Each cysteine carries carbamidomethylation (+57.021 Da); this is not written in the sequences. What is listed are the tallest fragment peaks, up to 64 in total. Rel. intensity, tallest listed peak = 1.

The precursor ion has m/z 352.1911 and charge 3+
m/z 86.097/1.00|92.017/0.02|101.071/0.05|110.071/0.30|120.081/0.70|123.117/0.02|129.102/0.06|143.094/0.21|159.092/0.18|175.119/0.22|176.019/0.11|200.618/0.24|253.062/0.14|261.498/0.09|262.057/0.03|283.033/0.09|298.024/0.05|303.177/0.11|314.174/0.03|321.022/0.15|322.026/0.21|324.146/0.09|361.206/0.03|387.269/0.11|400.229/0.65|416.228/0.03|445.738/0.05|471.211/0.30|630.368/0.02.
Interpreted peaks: imm L/I (86.097), imm H (110.071), imm F (120.081), imm W (159.092), y1 (175.119), y4^2+ (200.618), y3 (303.177), internal-WH (324.146), y7^2+ (361.206), y4 (400.229), y8-NH3^2+ (445.738), b3 (471.211)
Top hit: FWHIAPGAR (high, 98%)
Elemental formula: C51H71N15O10
Precursor error: +0.6 ppm
Share of listed intensity explained: 73%
Protein: Replication restart protein PriA (priA, Q88CU2)
Protein positions: 121-129
Organism: Pseudomonas putida
Residues whose order the peaks leave open: F1-W2, I4-A5, G7-A8

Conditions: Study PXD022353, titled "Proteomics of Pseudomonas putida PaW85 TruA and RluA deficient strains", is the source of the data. The origin of the sample is Pseudomonas putida KT2440. The sample: strain: PaW85 (KT2440 isogenic); material: whole cells; genotype: rluA deletion; medium: M9 glucose + casamino acids; time: mid-log phase. The peptides result from digestion with trypsin. Instrument: LTQ Orbitrap XL.